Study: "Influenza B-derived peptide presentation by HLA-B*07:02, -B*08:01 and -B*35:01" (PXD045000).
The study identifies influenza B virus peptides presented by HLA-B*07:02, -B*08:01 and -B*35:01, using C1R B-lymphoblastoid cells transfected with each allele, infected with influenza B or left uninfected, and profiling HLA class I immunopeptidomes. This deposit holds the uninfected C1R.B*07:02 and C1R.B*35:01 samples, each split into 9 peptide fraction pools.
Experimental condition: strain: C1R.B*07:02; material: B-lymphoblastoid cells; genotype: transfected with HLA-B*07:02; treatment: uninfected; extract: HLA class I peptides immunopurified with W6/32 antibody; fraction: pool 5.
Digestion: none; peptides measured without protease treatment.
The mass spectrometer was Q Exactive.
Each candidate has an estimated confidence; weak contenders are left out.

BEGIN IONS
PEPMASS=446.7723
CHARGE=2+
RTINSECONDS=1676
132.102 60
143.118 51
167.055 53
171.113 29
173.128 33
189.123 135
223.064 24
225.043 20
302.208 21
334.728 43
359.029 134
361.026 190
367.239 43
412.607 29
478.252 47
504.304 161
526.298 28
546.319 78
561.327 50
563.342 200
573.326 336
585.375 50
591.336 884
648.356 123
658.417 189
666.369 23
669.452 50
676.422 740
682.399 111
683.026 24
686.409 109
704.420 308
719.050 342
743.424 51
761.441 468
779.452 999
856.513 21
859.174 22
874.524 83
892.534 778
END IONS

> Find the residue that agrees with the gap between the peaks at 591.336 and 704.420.
The residue mass of leucine or isoleucine (L/I) is 113.084, which matches the gap of 113.084.

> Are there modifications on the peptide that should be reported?
The answer is no.

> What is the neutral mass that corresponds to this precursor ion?
Computed: 891.530 Da. Method: (m/z − 1.00728) × 2.

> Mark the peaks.
- y1 +L, 132.102
- y2 +G, 189.123
- y3 +I, 302.208
- y5 +HS, 526.298
- y6 +R, 682.399
- y7 +P, 779.452
- b4, 504.304
- b5 +S, 591.336
- b6 +I, 704.420
- b7 +G, 761.441
- y2-18, 171.113
- b5-18, 573.326
- b6-18, 686.409
- b7-18, 743.424
- a5, 563.342
- a6, 676.422
- parent, 892.534
- int(PRHS), 478.252
- int(PRHSIG), 648.356

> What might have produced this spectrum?
1. LPRHSIGL	0.99